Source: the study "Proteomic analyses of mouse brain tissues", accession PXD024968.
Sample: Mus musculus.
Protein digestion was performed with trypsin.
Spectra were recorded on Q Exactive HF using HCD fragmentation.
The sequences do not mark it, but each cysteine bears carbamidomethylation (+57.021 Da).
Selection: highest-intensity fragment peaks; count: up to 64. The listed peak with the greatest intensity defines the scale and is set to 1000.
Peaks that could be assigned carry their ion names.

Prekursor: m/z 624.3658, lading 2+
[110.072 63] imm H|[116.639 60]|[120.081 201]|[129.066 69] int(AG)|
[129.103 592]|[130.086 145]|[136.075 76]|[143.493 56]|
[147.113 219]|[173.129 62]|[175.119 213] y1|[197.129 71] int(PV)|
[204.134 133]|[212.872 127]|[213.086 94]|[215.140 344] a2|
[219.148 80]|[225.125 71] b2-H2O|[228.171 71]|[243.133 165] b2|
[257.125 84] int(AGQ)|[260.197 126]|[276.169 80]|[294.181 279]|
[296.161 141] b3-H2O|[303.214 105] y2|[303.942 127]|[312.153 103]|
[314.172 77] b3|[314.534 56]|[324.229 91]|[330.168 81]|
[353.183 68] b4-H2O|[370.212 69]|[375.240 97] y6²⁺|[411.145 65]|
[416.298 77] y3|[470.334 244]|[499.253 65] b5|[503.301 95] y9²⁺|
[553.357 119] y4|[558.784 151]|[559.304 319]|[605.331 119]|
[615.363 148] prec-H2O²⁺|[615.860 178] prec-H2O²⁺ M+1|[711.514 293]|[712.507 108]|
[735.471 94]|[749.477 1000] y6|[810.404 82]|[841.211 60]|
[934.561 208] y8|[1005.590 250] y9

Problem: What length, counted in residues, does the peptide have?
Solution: The peptide has 11 residues.

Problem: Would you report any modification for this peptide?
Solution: No.

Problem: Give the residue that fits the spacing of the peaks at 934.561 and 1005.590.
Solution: Delta = 71.029; match: alanine (A) (residue mass 71.037).

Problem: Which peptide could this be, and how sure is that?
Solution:
#1 ELAGQPVHLKR (99%)

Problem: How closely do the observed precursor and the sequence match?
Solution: We calculate m/z 624.3646, so the error is +2.0 ppm.

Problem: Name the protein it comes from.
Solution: Calpain-1 catalytic subunit (Capn1, O35350), residues 451 to 461.